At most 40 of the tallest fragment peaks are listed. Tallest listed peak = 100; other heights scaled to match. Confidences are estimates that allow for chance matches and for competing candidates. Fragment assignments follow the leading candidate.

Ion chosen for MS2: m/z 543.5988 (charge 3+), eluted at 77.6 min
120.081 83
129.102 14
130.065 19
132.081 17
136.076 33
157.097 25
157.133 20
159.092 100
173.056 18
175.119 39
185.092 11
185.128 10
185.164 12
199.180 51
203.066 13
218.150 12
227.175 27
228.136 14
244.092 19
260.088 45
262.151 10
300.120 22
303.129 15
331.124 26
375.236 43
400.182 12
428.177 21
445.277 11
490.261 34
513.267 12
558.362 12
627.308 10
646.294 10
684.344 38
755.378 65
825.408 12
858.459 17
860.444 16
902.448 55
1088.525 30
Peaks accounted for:
159.09  immonium W
120.08  immonium F
755.38  y7
902.45  y8
260.09  int. SDG
375.24  y3
175.12  y1
684.34  y6
490.26  y4
1088.53  y9
331.12  int. SDGA
157.10  a2
300.12  b3
428.18  b5
157.13  int. AI-CO
244.09  int. DGA
173.06  int. DG
203.07  int. SD
400.18  a5
185.09  b2
262.15  y2
185.13  int. AI
Top candidate: PSDGAIWFAGHDISR
P(correct): 99%
Could also be: none in contention
Modifications: none
Error: +0.2 ppm
Explained intensity: 70%
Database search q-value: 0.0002
Organism: Proteus mirabilis
Precursor neutral mass: 1627.775 Da

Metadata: Species listed for the study: Candida albicans and Proteus mirabilis HI4320. The sample: strain: HI4320; medium: KBM cell culture medium; treatment: none (unconditioned medium); time: 5 h. Proteolytic enzyme: trypsin. Acquired on Q Exactive HF.